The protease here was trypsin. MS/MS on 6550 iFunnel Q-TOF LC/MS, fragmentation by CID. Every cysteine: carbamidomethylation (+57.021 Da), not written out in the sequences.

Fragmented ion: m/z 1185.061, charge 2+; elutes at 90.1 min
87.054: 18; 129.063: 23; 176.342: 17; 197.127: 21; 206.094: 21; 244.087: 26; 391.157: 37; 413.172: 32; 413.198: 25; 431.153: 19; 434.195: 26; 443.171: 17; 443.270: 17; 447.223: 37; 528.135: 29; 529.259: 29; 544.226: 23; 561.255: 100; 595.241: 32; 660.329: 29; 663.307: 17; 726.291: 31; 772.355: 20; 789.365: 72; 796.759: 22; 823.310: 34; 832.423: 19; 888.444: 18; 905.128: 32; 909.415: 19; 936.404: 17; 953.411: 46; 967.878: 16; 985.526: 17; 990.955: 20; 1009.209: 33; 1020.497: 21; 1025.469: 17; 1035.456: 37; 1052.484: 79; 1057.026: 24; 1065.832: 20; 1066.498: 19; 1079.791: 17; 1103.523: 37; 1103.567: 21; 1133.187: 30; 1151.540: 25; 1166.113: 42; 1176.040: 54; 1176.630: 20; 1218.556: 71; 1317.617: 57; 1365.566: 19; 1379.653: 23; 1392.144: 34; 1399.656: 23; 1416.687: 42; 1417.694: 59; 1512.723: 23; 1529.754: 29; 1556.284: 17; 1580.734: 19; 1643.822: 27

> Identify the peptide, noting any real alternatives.
GFDQFMNLVVDNTVEVNGNEK
Confidence: confident
Other contenders: nothing close

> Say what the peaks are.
[(87.054, "imm(N)"), (391.157, "int. FDQ"), (431.153, "b4-NH3"), (447.223, "y4"), (544.226, "y5-NH3"), (561.255, "y5"), (595.241, "b5"), (660.329, "y6"), (726.291, "b6"), (772.355, "y7-NH3"), (789.365, "y7"), (823.310, "b7-NH3"), (888.444, "y8"), (936.404, "b8-NH3"), (953.411, "b8"), (1035.456, "b9-NH3"), (1052.484, "b9"), (1103.523, "y10"), (1151.540, "b10"), (1176.040, "p-H2O²⁺"), (1218.556, "y11"), (1317.617, "y12"), (1399.656, "y13-NH3"), (1416.687, "y13"), (1417.694, "y13+i"), (1512.723, "y14-NH3"), (1529.754, "y14"), (1580.734, "b14"), (1643.822, "y15")]

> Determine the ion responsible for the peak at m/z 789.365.
What appears at m/z 789.365 is y7, namely the last 7 residues (EVNGNEK), charge 1+.

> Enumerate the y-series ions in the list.
y4, y5, y6, y7, y8, y10, y11, y12, y13, y14 and y15.